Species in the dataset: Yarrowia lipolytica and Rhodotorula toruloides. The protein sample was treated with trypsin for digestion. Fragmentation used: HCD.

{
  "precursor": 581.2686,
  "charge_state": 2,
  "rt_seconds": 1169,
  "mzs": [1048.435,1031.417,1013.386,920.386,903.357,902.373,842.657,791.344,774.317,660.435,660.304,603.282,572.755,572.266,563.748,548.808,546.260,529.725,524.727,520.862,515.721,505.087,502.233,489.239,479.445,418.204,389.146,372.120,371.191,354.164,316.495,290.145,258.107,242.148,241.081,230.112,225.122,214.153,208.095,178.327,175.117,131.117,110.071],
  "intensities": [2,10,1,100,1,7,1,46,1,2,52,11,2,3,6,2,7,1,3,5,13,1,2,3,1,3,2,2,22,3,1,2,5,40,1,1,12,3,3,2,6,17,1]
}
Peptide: LQEMGGGAQDR 99%
Monoisotopic mass: 1160.5244 Da | Precursor error: -1.5 ppm | Cleavages seen: 10 of 10 | Source protein: CPSF A subunit region-domain containing protein (FGENESH: predicted gene_6.2, A0A0K3CBU2) | Position in protein: 926-936 | Order taken from the database: none
Explained peaks: 175.117 [y1], 214.153 [a2], 225.122 [b2-NH3], 230.112 [int QE-CO], 242.148 [b2], 258.107 [int QE], 290.145 [y2], 354.164 [b3-NH3], 371.191 [b3], 389.146 [int QEM], 418.204 [y3], 489.239 [y4], 502.233 [b4], 515.721 [y10-H2O^2], 524.727 [y10^2], 546.260 [y5], 572.266 [precursor-H2O^2], 572.755 [precursor-NH3^2], 603.282 [y6], 660.304 [y7], 774.317 [y8-NH3], 791.344 [y8], 902.373 [y9-H2O], 903.357 [y9-NH3], 920.386 [y9], 1031.417 [y10-NH3], 1048.435 [y10]